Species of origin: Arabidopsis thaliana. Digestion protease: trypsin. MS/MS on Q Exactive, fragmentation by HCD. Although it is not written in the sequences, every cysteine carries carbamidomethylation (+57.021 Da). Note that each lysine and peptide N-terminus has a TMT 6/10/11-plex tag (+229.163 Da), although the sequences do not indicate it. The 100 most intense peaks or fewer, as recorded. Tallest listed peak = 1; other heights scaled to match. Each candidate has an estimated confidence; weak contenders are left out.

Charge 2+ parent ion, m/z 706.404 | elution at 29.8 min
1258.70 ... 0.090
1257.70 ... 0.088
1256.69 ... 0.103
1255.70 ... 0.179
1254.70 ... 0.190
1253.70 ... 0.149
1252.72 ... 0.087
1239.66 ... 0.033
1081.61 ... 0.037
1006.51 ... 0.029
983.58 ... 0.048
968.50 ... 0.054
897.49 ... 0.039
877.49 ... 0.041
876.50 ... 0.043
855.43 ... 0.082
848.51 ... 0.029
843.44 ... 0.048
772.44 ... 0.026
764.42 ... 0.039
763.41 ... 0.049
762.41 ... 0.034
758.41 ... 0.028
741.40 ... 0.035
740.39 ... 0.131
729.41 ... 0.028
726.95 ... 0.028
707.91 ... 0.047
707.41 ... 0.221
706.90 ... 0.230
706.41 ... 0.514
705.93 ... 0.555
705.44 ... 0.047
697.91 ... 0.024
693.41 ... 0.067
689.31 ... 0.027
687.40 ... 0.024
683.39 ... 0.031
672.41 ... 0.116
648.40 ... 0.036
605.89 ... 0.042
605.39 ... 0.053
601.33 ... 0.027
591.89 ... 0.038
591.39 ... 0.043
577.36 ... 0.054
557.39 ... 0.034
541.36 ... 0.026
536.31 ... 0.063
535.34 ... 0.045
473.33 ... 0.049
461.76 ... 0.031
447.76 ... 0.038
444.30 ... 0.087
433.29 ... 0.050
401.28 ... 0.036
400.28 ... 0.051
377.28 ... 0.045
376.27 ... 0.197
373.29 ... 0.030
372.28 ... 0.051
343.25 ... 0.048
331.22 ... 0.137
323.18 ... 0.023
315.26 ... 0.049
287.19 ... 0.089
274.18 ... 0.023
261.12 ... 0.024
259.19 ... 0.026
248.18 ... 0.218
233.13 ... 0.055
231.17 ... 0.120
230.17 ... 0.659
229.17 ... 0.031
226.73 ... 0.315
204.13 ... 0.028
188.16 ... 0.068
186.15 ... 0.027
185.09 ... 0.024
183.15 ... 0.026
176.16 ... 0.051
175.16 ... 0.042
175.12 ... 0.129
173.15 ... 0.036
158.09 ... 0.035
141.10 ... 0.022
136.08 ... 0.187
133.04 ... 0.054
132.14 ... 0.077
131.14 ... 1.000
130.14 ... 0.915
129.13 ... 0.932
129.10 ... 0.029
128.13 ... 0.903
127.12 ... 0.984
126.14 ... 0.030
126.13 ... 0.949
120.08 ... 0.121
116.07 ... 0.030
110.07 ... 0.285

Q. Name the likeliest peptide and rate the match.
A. TLIDGFCK, secure

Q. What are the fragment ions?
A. 120.08 is Imm-F, 126.13 is tag reporter, 127.12 is tag reporter, 128.13 is tag reporter, 129.13 is tag reporter, 130.14 is tag reporter, 131.14 is tag reporter, 132.14 is tag reporter isotope, 133.04 is Imm-C(cam), 230.17 is intact tag, 231.17 is intact tag isotope, 331.22 is b1, 376.27 is y1, 377.28 is y1 isotope, 444.30 is b2, 536.31 is y2, 557.39 is b3, 672.41 is b4, 683.39 is y3, 697.91 is precursor-NH3²⁺, 706.41 is precursor²⁺, 706.90 is precursor²⁺ isotope, 707.41 is precursor²⁺ 2nd isotope, 707.91 is precursor²⁺ 3rd isotope, 729.41 is b5, 740.39 is y4, 741.40 is y4 isotope, 848.51 is a6, 855.43 is y5, 876.50 is b6, 877.49 is b6 isotope, 968.50 is y6, 1081.61 is y7

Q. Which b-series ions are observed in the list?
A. b1, b2, b3, b4, b5 and b6.